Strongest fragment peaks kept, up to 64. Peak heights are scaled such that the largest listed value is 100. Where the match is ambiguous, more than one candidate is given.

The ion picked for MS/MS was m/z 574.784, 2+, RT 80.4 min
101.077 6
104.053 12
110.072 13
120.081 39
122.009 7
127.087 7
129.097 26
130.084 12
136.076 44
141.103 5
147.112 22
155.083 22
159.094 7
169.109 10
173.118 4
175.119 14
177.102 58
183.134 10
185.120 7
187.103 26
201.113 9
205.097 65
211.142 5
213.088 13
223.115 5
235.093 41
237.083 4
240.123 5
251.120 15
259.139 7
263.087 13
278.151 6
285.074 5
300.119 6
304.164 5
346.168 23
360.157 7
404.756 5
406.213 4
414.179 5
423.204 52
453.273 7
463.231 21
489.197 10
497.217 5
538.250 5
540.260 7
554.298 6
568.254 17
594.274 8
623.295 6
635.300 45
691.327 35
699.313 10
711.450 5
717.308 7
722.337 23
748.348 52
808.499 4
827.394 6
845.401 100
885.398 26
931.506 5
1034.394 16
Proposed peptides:
1. GFVPGPMGGAMK (99%)
PTMs: none | Explained intensity: 51% | Protein match: Myelin expression factor 2 (MYEF2, A0A8V0Z5S9) | Location: 525-536 | Stretches of unproven order: G1-F2, G9-A10
Labelled peaks: 845.401 -> y9+ | 205.097 -> b2+ | 177.102 -> a2+ | 748.348 -> y8+ | 423.204 -> y9++ | 120.081 -> imm. F | 691.327 -> y7+ | 346.168 -> y7++ | 155.083 -> int. PG | 147.112 -> y1+ | 463.231 -> y5+ | 104.053 -> imm. M | 130.084 -> y1-NH3+ | 594.274 -> y6+ | 127.087 -> int. PG-CO | 278.151 -> y2+ | 304.164 -> b3+ | 414.179 -> int. PMGGA | 497.217 -> int. PGPMGG | 406.213 -> y4+

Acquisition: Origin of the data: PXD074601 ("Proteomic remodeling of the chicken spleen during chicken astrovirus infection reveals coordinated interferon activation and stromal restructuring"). The origin of the sample is Gallus gallus. The study asks how chicken astrovirus infection, linked to white chick syndrome, changes the spleen proteome. Twenty-one-day-old specific-pathogen-free White Leghorn chickens were orally infected with the virus or given PBS, and spleens taken 4 days later were compared by label-free quantitative proteomics and integrated with earlier RNA-seq data. Conditions of this sample: strain: specific-pathogen-free White Leghorn; material: spleen; time: 4 days post-infection. Cleaved with trypsin. Spectra were acquired on Q Exactive.